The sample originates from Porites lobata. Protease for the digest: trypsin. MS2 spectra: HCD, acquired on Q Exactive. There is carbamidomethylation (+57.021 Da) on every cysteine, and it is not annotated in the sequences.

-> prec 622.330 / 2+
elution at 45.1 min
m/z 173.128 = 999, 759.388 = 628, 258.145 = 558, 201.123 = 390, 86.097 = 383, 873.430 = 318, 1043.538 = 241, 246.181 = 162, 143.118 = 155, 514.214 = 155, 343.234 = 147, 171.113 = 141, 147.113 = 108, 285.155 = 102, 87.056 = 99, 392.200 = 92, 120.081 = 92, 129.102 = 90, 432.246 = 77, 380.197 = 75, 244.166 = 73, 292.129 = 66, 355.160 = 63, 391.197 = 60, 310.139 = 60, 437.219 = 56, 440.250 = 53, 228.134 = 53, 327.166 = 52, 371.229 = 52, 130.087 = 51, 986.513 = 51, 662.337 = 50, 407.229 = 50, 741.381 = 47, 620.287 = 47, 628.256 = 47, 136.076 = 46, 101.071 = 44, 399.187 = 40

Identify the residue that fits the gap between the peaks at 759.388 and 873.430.
A gap of 114.042 fits asparagine (N), residue mass 114.043.

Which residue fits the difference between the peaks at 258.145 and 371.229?
The gap comes to 113.084. The residue that fits is leucine or isoleucine (L/I), residue mass 113.084.

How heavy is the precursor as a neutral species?
With 1.00728 as the proton mass, (m/z − 1.00728) × 2 = 1242.645 Da.

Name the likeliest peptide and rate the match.
SLGLNPTEADVK (confidence 99%)

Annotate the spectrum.
a2+: 173.13
y7+: 759.39
b3+: 258.15
b2+: 201.12
imm L/I: 86.10
y8+: 873.43
y10+: 1043.54
y2+: 246.18
int LG-CO: 143.12
int PTEAD: 514.21
a4+: 343.23
int LG: 171.11
y1+: 147.11
int GLN: 285.16
imm N: 87.06
y1-H2O+: 129.10
y4+: 432.25
y7++: 380.20
y8++: 437.22
int LN: 228.13
b4+: 371.23
y1-NH3+: 130.09
y9+: 986.51
y6+: 662.34
y7-H2O+: 741.38
int PTEA: 399.19

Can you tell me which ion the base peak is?
That peak, m/z 173.128, is a2+: the first 2 residues (SL), charge 1+, minus CO.

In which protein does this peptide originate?
EF-hand domain-containing protein (PLOB_00033100, A0ABN8S5X2), residues 72 to 83; it is shared, with other genes numbering 1.

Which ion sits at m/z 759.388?
That's y7+ at m/z 759.388, in other words the last 7 residues (PTEADVK), charge 1+.